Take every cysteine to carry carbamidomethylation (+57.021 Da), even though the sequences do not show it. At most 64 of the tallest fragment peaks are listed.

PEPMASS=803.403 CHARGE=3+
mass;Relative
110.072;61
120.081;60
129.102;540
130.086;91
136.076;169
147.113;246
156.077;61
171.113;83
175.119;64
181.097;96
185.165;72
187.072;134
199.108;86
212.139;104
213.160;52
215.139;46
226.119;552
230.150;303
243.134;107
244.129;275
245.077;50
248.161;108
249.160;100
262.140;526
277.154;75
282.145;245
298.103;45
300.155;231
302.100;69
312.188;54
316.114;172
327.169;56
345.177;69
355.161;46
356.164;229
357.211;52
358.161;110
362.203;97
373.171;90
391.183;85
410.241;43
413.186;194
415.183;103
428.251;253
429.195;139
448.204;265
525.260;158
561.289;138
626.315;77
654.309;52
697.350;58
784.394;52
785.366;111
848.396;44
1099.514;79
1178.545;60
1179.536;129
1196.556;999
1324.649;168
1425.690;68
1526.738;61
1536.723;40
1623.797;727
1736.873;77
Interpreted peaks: 147.113 y1 +K, 248.161 y2 +T, 362.203 y3 +N, 525.260 y4 +Y, 626.315 y5 +T, 697.350 y6 +A, 1099.514 y10, 1196.556 y11 +P, 1324.649 y12 +K, 1425.690 y13 +T, 1526.738 y14 +T, 1623.797 y15 +P, 1736.873 y16 +L, 784.394 y22(3+), 244.129 b3 +GSV, 357.211 b4 +L, 129.102 y1-H2O, 130.086 y1-NH3, 230.150 y2-H2O, 345.177 y3-NH3, 1178.545 y11-H2O, 1179.536 y11-NH3, 226.119 b3-H2O, 654.309 b7-H2O, 171.113 internal-PT-CO, 181.097 internal-PT-H2O, 185.165 internal-VL-CO, 187.072 internal-DA, 199.108 internal-PT, 213.160 internal-VL, 215.139 internal-LE-CO, 243.134 internal-LE, 245.077 internal-ED, 298.103 internal-EDA-H2O, 300.155 internal-DAL, 316.114 internal-EDA, 358.161 internal-LED, 428.251 internal-PTTK, 429.195 internal-LEDA, 136.076 imm(Y)
Possible peptides: {"GSVLEDALPTTKPSNNSATYNTK": "99%"}
Mods: none
Calculated monoisotopic mass: 2407.1867 Da
Share of listed intensity explained: 71%
Backbone bonds with an ion: 16 of 22
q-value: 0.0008
Observed mass: 2407.187 Da

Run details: Species in the dataset: Spodoptera frugiperda and Trichoplusia ni. Sample details: strain: Sf21; material: cells; extract: tryptic peptides, high pH reversed-phase prefractionated; method: MaxQuant Andromeda peak list, HCD FTMS. Proteins were digested with trypsin. Fragments with a clear isotope pattern were recalculated as singly charged ions.